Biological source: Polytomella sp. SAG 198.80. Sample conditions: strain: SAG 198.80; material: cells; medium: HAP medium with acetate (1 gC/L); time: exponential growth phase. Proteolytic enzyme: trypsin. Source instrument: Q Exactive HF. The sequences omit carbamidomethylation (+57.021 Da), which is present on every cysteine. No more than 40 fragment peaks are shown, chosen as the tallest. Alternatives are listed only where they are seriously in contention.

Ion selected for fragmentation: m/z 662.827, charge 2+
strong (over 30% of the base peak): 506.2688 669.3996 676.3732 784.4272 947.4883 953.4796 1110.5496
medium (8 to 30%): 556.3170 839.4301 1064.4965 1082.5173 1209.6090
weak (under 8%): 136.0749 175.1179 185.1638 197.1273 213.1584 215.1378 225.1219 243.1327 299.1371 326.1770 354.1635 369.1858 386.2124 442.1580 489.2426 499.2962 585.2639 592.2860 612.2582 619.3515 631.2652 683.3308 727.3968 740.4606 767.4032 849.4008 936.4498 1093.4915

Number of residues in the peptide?
11 residues in total.

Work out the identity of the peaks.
{"immonium Y": 136.0749, "y1": 175.1179, "a2": 215.1378, "b2-H2O": 225.1219, "b2": 243.1327, "b3-H2O": 354.1635, "y4-NH3": 489.2426, "y4": 506.2688, "y5": 619.3515, "b5-H2O": 631.2652, "y6": 676.3732, "y7": 839.4301, "y8-NH3": 936.4498, "y8": 953.4796, "y9": 1082.5173}

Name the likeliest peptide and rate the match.
ELENYGLPFSR
Certainty: confident

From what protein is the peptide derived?
Succinate dehydrogenase [ubiquinone] flavoprotein subunit, mitochondrial (PPAR00522_LOCUS1263, A0A7S0UQ10, Polytomella parva), residues 126 to 136.